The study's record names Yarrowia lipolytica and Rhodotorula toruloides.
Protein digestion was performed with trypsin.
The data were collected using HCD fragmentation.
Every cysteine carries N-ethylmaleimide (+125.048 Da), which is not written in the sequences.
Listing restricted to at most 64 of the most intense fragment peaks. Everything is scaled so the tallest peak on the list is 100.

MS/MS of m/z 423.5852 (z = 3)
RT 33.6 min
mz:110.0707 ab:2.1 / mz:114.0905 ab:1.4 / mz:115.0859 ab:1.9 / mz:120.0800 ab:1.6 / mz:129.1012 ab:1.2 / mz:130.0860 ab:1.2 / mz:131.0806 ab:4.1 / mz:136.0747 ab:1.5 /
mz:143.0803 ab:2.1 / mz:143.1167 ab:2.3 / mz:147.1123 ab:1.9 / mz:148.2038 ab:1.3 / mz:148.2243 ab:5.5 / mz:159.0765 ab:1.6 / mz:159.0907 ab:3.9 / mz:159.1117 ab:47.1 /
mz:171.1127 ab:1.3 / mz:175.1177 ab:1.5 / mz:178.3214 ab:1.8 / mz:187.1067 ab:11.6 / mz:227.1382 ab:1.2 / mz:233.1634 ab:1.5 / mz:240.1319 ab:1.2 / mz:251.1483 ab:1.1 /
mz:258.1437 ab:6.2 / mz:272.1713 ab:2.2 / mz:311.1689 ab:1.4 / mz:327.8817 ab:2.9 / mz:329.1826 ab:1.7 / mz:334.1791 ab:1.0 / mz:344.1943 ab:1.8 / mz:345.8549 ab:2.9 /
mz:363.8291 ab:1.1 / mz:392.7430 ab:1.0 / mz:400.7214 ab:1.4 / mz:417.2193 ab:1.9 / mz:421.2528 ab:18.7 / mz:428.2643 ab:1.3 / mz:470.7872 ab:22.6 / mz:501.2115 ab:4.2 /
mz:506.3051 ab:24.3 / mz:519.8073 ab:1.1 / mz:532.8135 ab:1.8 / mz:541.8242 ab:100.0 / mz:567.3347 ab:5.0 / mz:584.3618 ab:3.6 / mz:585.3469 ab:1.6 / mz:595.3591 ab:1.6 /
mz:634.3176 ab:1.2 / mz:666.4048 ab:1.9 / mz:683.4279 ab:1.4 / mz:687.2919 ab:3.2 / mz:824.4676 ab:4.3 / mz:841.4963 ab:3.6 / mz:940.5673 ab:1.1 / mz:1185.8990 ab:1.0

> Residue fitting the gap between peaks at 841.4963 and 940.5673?
The two peaks differ by 99.0710; this matches valine (V), residue mass 99.0684.

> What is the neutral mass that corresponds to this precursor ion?
1267.734 Da = 3 × (m/z − 1.00728).

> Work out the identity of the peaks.
175.1177 -> y1 +R, 272.1713 -> y2 +P, 584.3618 -> y5 +GVR, 683.4279 -> y6 +V, 392.7430 -> y7++ +T, 841.4963 -> y8 +G, 421.2528 -> y8++, 940.5673 -> y9 +V, 470.7872 -> y9++, 506.3051 -> y10++ +A, 541.8242 -> y11++ +A, 187.1067 -> b2 +SV, 258.1437 -> b3 +A, 329.1826 -> b4 +A, 567.3347 -> y5-NH3, 666.4048 -> y6-NH3, 824.4676 -> y8-NH3, 532.8135 -> y11-H2O++, 240.1319 -> b3-H2O, 311.1689 -> b4-H2O, 159.1117 -> a2, 115.0859 -> int. AA-CO, 131.0806 -> int. GT-CO, 143.0803 -> int. AA, 143.1167 -> int. VA-CO, 159.0765 -> int. GT, 171.1127 -> int. VA

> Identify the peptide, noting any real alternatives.
  SVAAVGTVGVRPR: 99%

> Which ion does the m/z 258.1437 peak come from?
The ion observed at m/z 258.1437 is b3. It represents the first 3 residues (SVA), charge 1+.

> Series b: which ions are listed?
b2, b3 and b4.

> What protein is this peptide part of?
BY PROTMAP: gi|472585609|gb|EMS23160.1| regulatory protein Ral2 [Rhodosporidium toruloides NP11] gi|647400705|emb|CDR46396.1| RHTO0S12e04038g1_1 [Rhodosporidium toruloides] (FGENESH: predicted gene_14.99, A0A0K3CNW6, Rhodotorula toruloides), residues 231 to 243; number of other genes with the same peptide: 1.

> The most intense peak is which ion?
The ion observed at m/z 541.8242 is y11++. It represents the last 11 residues (AAVGTVGVRPR), charge 2+.